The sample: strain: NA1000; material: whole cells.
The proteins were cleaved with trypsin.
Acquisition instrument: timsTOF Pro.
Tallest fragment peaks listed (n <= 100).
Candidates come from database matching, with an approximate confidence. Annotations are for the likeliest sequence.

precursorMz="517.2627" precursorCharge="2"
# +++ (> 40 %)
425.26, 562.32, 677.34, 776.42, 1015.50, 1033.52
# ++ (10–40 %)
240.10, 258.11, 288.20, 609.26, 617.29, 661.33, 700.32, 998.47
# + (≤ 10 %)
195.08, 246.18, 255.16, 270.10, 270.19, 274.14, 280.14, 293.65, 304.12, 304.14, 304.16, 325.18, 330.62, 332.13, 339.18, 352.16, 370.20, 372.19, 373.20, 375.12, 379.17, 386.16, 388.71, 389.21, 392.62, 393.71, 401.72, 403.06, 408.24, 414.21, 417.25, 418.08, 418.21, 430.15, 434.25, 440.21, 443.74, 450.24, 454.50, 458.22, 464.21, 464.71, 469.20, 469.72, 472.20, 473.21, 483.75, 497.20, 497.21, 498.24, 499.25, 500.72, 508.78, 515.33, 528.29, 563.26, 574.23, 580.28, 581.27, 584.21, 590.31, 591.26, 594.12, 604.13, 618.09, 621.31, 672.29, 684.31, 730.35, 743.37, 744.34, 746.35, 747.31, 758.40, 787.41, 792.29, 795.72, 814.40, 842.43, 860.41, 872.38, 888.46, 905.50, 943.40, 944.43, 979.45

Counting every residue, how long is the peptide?
8 amino acid residues.

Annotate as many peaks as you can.
677.34 (y5); 425.26 (y3); 776.42 (y6); 562.32 (y4); 240.10 (b2-18); 258.11 (b2); 288.20 (y2); 609.26 (b5); 408.24 (y3-17); 591.26 (b5-18); 443.74 (y7-18(2+)); 758.40 (y6-18); 388.71 (y6(2+)); 339.18 (y5(2+)); 472.20 (b4)

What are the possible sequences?
EQVDHHLR
Certainty: near certain
Lower-ranked matches: none found